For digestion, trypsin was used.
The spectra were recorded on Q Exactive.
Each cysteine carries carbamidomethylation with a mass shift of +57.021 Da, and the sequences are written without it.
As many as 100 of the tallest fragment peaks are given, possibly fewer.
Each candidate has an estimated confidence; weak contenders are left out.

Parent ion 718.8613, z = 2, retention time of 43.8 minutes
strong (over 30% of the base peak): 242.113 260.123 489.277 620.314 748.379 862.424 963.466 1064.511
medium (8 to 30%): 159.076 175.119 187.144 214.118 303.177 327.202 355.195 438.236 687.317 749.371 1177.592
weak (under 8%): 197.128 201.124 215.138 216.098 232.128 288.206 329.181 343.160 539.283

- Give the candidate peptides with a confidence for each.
  1. TGTLTTNQMSVQR (confident, 99%)

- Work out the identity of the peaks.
  y1 175.119; y2 303.177; y4 489.277; y5 620.314; y6 748.379; y7 862.424; y8 963.466; y9 1064.511; y10 1177.592; b2 159.076; b3 260.123; b3-H2O 242.113; b4-H2O 355.195; a3 232.128; int(TL-CO) 187.144; int(TL-H2O) 197.128; int(TL) 215.138; int(TN) 216.098

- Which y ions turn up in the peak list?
  y1, y2, y4, y5, y6, y7, y8, y9 and y10.

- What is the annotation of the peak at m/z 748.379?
  m/z 748.379: y6, the last 6 residues (QMSVQR), charge 1+.